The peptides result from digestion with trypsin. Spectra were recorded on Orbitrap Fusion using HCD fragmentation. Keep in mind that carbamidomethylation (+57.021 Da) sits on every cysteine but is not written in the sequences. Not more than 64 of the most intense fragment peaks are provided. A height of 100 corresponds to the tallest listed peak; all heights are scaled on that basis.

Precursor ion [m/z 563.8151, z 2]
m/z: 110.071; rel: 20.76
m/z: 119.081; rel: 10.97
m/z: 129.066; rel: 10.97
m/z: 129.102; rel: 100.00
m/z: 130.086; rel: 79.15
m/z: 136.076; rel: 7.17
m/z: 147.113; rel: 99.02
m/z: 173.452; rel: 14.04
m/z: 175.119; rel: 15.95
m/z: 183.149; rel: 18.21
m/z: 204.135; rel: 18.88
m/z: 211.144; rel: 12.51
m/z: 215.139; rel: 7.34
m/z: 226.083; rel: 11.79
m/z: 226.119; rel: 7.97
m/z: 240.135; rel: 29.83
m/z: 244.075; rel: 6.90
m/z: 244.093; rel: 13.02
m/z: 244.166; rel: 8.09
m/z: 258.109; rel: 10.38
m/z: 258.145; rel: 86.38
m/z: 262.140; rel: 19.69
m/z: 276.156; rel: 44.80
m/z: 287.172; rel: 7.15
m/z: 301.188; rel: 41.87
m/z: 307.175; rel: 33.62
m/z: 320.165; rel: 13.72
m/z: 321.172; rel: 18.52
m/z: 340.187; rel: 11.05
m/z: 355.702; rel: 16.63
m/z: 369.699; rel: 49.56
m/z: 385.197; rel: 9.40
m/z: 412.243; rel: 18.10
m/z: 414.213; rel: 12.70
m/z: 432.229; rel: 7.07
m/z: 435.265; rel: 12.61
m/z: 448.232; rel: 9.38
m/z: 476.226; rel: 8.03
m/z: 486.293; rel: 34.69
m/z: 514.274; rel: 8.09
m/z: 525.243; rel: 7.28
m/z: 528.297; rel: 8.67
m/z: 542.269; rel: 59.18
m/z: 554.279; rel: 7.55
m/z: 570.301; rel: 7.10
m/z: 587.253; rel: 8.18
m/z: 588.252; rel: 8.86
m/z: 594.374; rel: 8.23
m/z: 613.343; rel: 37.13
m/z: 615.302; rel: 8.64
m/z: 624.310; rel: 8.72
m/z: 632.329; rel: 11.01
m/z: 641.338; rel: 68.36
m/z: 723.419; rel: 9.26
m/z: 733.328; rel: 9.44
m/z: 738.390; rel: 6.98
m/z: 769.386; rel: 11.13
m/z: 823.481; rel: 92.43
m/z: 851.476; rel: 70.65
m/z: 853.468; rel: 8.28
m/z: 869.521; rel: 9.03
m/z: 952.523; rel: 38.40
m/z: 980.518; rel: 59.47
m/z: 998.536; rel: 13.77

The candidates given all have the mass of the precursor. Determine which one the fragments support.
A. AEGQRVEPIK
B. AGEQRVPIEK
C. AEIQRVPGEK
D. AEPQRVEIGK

B, i.e. AGEQRVPIEK.

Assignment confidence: 98%
Annotated peaks: 129.07 is b2 | 129.10 is y1-H2O | 130.09 is y1-NH3 | 147.11 is y1 | 183.15 is PI-CO internal | 211.14 is PI internal | 258.11 is b3 | 258.15 is y2-H2O | 276.16 is y2 | 321.17 is b6^2 | 340.19 is PIE internal | 369.70 is b7^2 | 414.21 is EQR internal | 435.27 is y7^2 | 486.29 is y4 | 514.27 is a5 | 525.24 is b5-NH3 | 528.30 is y9^2 | 542.27 is b5 | 613.34 is a6 | 624.31 is b6-NH3 | 641.34 is b6 | 738.39 is b7 | 823.48 is a8 | 851.48 is b8 | 869.52 is y7 | 952.52 is a9 | 980.52 is b9